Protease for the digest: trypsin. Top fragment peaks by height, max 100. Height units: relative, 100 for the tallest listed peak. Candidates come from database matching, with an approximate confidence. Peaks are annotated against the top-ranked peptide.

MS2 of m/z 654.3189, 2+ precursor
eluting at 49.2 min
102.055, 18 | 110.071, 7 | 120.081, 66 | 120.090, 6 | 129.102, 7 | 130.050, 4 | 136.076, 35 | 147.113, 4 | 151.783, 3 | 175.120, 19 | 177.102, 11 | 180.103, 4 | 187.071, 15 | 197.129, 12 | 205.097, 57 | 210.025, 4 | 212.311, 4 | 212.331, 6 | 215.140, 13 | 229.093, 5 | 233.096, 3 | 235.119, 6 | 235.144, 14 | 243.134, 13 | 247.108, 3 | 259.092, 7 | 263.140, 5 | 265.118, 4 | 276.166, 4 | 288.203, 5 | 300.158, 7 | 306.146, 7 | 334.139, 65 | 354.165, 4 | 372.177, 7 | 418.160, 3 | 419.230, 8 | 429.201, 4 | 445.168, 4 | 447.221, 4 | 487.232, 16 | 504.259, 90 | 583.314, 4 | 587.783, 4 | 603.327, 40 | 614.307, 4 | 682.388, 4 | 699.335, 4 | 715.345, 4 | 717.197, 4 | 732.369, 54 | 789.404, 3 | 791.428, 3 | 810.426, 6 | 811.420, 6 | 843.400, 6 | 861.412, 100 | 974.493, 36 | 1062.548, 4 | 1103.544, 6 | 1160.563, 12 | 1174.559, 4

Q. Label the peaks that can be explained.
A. 175.120 (y1 +R), 276.166 (y2 +T), 504.259 (y4 +PM), 603.327 (y5 +V), 732.369 (y6 +E), 861.412 (y7 +E), 974.493 (y8 +I), 1103.544 (y9 +E), 1160.563 (y10 +G), 205.097 (b2 +FG), 334.139 (b3 +E), 447.221 (b4 +I), 487.232 (y4-NH3), 715.345 (y6-NH3), 843.400 (y7-H2O), 177.102 (a2), 306.146 (a3), 419.230 (a4), 187.071 (int. GE), 197.129 (int. VP), 215.140 (int. EI-CO), 233.096 (int. MT), 243.134 (int. EI), 259.092 (int. EE), 354.165 (int. EIE-H2O), 372.177 (int. EIE), 102.055 (imm(E)), 120.081 (imm(F))

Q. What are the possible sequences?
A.
- FGEIEEVPMTR | almost certain, 99%

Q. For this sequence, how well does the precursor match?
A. Compared with the calculated m/z (654.3186), the error amounts to +0.4 ppm.

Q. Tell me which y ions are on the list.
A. y1, y2, y4, y5, y6, y7, y8, y9 and y10.

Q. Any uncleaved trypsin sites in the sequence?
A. None were missed.

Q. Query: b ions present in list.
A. b2, b3 and b4.